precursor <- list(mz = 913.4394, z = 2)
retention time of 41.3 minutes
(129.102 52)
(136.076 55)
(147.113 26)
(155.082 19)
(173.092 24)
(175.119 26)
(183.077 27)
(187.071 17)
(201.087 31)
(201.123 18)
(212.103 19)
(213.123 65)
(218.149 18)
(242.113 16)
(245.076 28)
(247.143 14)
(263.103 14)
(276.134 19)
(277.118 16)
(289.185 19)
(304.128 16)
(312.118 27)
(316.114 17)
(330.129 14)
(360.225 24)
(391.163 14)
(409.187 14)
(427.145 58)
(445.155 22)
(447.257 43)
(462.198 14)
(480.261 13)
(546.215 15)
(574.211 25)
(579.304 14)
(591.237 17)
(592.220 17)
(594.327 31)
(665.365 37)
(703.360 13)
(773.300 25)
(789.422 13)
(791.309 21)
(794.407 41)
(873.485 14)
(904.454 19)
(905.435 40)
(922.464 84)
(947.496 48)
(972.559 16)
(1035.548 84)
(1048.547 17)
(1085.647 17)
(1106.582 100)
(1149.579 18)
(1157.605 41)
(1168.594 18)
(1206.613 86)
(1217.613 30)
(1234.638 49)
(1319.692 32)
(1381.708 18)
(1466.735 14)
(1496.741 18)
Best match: EAEDFQAIQEAFSAAAK
ID confidence: 90%
Elemental formula: C80H120N20O29; Calculated monoisotopic mass: 1824.8530 Da; Error: +6.2 ppm; Bonds covered: 15 of 16; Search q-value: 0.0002; Precursor neutral mass: 1824.864 Da; Order not shown by the fragments: E1-A2
What each peak is:
  147.11 y1
  218.15 y2
  289.19 y3
  360.23 y4
  447.26 y5
  594.33 y6
  665.37 y7
  794.41 y8
  922.46 y9
  1035.55 y10
  1106.58 y11
  1234.64 y12
  1381.71 y13
  1496.74 y14
  201.09 b2
  330.13 b3
  445.16 b4
  592.22 b5
  791.31 b7
  129.10 y1-18
  201.12 y2-17
  904.45 y9-18
  905.44 y9-17
  1217.61 y12-17
  183.08 b2-18
  312.12 b3-18
  427.15 b4-18
  574.21 b5-18
  773.30 b7-18
  173.09 a2
  245.08 internal ED
  263.10 internal DF
  276.13 internal FQ
  316.11 internal AED
  391.16 internal DFQ
  462.20 internal DFQA

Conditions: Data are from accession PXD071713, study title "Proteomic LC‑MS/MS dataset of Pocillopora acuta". Sample: Pocillopora acuta. Recorded for this sample: material: whole larvae (pool of 10); time: stage 4 settler. For digestion, trypsin was used. The measurements used Q Exactive HF as the mass spectrometer and HCD for fragmentation.